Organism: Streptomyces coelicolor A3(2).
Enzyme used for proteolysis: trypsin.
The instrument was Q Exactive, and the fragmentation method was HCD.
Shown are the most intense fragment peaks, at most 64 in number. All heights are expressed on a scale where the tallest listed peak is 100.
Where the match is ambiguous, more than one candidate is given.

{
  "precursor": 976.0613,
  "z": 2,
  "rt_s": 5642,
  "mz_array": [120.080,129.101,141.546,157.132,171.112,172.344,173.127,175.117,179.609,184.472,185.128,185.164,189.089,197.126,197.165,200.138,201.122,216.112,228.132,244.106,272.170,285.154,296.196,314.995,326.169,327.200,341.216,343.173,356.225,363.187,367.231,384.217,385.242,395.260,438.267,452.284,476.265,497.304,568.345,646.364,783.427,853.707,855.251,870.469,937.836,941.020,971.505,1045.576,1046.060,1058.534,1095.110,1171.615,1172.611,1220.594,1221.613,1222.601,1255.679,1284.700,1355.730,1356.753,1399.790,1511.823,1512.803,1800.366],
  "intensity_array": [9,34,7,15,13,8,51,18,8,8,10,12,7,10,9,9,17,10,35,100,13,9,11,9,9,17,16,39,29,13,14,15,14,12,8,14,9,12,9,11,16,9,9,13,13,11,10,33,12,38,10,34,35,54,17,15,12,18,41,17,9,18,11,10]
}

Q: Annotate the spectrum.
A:
363.187 → y3
476.265 → y4
646.364 → y6
783.427 → y7
870.469 → y8
971.505 → y9
1058.534 → y10
1171.615 → y11
1284.700 → y12
1355.730 → y13
1511.823 → y15
327.200 → b4
497.304 → b6
129.101 → y1-H2O
185.164 → a2
228.132 → int LGG
285.154 → int GGLG
341.216 → int LGGL
385.242 → int AIIS
1172.611 → y11 isotope

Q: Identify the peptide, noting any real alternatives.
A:
#1 VLGGLGVAIISTSHGLLTDK (prob. 99%)

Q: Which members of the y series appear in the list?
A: y3, y4, y6, y7, y8, y9, y10, y11, y12, y13 and y15.